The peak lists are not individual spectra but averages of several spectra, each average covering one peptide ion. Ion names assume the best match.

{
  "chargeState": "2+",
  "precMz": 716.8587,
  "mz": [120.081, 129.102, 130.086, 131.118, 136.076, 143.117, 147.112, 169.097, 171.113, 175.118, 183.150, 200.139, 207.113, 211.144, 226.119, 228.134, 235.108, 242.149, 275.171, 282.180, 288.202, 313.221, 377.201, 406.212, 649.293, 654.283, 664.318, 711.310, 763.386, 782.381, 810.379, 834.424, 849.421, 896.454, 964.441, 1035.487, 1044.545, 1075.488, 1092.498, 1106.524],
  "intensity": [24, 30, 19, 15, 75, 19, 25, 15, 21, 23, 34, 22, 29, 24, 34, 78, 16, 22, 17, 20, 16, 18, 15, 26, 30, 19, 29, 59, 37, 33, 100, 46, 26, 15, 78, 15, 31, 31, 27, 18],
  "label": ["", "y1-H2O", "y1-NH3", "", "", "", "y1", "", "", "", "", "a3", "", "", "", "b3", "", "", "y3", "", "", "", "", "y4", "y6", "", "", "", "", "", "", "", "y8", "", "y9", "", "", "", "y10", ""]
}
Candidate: GGILQDSINEMGAK (99%)
Bond coverage: 8 of 13
From protein: Uncharacterized protein YggN (yggN, P0ADS9)

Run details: The origin of the sample is Escherichia coli. Fragmentation method: HCD.